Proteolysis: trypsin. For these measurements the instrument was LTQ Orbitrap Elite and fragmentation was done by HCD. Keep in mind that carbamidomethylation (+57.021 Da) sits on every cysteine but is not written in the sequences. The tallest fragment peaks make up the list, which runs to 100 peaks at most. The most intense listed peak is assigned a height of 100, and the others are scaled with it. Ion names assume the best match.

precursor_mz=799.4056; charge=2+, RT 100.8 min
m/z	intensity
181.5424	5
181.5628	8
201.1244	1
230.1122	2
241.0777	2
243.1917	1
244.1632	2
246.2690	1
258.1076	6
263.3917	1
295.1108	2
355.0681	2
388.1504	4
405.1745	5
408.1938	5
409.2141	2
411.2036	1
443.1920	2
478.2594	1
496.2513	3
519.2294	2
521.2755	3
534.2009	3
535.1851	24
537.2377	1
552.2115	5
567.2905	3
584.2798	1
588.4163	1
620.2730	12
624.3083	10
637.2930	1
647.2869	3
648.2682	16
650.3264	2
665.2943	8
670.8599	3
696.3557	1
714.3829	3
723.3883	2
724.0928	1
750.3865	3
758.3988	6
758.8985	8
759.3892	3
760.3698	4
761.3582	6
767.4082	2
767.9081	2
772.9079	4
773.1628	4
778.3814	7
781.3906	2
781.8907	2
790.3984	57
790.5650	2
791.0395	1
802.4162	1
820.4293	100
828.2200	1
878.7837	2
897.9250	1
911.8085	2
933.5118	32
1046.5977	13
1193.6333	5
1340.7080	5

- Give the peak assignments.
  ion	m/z
y_3	409.2141
y_4	496.2513
y_5	567.2905
y_6	624.3083
y_8	820.4293
y_9	933.5118
y_10	1046.5977
y_11	1193.6333
y_12	1340.7080
y_12^2	670.8599
b_2	258.1076
b_3	405.1745
b_4	552.2115
b_5	665.2943
b_6	778.3814
y_8-H2O	802.4162
b_2-NH3	241.0777
b_3-NH3	388.1504
b_4-H2O	534.2009
b_4-NH3	535.1851
b_5-H2O	647.2869
b_5-NH3	648.2682
b_6-CH4SO	714.3829
b_6-H2O	760.3698
b_6-NH3	761.3582
a_2	230.1122
a_6	750.3865
prec-CH4SO^2	767.4082
prec-H2O^2	790.3984
int(FM[+15.9949])	295.1108
int(FM[+15.9949]I)	408.1938
int(FM[+15.9949]IL)	521.2755
int(EFM[+15.9949]I)	537.2377
prec-CH4SO^2 13C	767.9081

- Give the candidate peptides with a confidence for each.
  QEFM[+15.9949]ILPVGASSFR
Reliability: high, 99%

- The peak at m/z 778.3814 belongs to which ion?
  The ion b_6 gives the peak at m/z 778.3814; it corresponds to the first 6 residues (QEFMIL), charge 1+.